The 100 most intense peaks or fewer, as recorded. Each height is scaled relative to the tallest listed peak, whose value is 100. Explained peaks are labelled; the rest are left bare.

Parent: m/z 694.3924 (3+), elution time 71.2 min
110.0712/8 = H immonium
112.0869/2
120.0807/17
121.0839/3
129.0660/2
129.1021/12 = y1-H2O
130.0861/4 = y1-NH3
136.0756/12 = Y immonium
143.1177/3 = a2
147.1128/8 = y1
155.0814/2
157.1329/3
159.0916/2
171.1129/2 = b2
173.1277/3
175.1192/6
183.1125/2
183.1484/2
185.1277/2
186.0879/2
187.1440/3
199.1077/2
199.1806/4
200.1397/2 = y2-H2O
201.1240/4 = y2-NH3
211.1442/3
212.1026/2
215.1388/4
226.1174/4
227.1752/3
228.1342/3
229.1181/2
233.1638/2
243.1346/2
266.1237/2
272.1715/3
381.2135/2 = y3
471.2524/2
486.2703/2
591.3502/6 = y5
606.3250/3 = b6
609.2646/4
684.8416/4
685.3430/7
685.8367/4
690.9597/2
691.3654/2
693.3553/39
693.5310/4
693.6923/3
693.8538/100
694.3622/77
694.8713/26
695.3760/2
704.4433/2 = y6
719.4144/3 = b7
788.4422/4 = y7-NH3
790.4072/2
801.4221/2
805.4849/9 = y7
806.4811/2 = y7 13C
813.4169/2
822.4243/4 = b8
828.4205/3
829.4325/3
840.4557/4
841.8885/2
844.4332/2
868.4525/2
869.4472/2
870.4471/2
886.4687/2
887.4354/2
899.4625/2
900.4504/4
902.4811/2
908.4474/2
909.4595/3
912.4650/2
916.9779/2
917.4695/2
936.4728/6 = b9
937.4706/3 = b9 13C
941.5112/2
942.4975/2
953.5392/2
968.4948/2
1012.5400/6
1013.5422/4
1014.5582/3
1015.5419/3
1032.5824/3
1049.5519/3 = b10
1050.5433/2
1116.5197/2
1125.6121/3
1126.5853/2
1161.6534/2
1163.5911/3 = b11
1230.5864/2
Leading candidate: GLVHQAICNLNITLPIYAK
Reliability: near certain
Modifications: none
Calculated monoisotopic mass: 2080.1503 Da
Mass error: +2.4 ppm
Share of listed intensity explained: 19%
Backbone bonds with an ion: 12 of 18
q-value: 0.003
Taxon: Mus musculus
Neutral mass: 2080.155 Da
Order taken from the database: G1-L2, V3-A6, P15-I16, Y17-A18

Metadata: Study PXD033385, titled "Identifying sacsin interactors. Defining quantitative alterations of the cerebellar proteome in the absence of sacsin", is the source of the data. Species in the dataset: Homo sapiens and Mus musculus. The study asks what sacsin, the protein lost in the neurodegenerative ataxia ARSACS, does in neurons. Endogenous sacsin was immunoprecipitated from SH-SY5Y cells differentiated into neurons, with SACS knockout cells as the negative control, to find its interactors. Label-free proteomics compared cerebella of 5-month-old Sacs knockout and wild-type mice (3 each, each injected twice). Sample conditions: strain: C57BL/6; material: cerebellum; genotype: Sacs knockout; extract: whole tissue lysate (8 M urea); method: Orbitrap Exploris 480. Digestion enzyme: trypsin. These are HCD spectra.